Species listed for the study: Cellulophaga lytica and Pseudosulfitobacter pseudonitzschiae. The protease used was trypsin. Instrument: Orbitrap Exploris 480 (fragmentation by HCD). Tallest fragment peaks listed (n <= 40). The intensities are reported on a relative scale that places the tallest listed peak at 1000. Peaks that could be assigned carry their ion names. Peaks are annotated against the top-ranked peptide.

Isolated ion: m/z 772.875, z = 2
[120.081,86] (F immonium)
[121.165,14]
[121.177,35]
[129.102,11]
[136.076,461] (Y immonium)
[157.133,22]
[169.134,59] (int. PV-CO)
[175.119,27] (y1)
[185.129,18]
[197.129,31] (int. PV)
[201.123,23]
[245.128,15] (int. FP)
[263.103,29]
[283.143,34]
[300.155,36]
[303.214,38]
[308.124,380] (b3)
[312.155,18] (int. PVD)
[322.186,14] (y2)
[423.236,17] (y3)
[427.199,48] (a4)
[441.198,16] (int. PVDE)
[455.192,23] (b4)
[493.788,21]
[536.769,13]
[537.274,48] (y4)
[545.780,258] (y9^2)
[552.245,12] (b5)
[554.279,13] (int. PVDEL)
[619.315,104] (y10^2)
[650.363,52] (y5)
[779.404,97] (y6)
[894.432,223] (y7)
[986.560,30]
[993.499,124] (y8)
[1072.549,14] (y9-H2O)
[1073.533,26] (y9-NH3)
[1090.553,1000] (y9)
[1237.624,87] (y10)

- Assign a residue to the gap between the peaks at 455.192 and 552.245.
  The gap is 97.053, which matches proline (P), residue mass 97.053.

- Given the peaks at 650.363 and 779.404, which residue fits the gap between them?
  The gap comes to 129.041. The residue that fits is glutamate (E), residue mass 129.043.

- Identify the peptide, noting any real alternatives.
  SGYFPVDELNTFR (confidence 0.99)

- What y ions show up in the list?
  y1, y2, y3, y4, y5, y6, y7, y8, y9 and y10.

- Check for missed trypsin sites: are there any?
  Missed cleavages: none.

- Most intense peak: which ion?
  m/z 1090.553 represents y9, namely the last 9 residues (PVDELNTFR), charge 1+.